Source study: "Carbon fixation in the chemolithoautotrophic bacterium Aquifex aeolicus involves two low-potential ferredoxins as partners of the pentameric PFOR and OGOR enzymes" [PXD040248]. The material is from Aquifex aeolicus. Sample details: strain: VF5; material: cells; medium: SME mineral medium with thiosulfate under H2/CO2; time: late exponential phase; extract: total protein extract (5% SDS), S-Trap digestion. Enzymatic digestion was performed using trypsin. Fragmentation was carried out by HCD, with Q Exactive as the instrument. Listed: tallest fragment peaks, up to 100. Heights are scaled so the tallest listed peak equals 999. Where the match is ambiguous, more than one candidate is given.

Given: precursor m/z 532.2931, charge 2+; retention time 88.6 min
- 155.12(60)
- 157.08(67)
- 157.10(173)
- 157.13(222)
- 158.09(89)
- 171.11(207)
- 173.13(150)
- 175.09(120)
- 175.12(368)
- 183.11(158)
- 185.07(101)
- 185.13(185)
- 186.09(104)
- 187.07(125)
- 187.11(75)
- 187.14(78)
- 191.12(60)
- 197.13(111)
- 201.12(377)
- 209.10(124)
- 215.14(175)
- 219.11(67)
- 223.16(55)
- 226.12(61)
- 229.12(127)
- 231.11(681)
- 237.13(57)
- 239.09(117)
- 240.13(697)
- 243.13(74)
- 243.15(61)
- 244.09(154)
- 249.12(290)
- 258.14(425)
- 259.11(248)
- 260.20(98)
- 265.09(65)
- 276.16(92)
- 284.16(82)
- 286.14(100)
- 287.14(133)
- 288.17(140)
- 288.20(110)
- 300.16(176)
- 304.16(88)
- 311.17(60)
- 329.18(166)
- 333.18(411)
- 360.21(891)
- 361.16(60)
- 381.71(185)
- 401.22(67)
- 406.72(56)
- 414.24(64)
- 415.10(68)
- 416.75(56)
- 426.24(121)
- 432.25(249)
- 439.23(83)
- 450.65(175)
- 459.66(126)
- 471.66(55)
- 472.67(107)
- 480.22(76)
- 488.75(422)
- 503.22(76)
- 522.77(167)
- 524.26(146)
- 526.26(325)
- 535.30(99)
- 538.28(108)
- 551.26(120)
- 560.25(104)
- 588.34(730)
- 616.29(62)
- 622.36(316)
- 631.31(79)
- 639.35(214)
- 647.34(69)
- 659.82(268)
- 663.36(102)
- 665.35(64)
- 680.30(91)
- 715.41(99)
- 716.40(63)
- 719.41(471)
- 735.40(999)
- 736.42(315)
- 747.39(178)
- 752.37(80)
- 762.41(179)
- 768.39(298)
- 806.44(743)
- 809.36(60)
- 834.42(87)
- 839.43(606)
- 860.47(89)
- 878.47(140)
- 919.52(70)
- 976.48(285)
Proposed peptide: GSLAFGVVGEK
Posterior probability: 99%
Alternative assignments: none close
Theoretical neutral mass: 1062.5710 Da
Share of listed intensity explained: 26%
Source protein: ATPase dynein-related AAA domain-containing protein (aq_2011, O67811)
Protein's organism: Aquifex aeolicus
Observed mass: 1062.572 Da
Residues the ladder does not order: G1-S2, G6-V7, E10-K11
Assignments:
| m/z | ion |
|---|---|
| 735.40 | y7+ |
| 806.44 | y8+ |
| 588.34 | y6+ |
| 240.13 | b3-H2O+ |
| 258.14 | b3+ |
| 333.18 | y3+ |
| 432.25 | y4+ |
| 329.18 | b4+ |
| 286.14 | int VGE |
| 276.16 | y2+ |
| 304.16 | int FGV |
| 919.52 | y9+ |
| 414.24 | y4-H2O+ |
| 311.17 | b4-H2O+ |
Probable co-eluting peptide: EFGGEVHAEISYTR (3+, m/z 532.26): y1+ 175.12, y3+ 439.23, y4+ 526.26, y5+ 639.35, y6+ 768.39, y7+ 839.43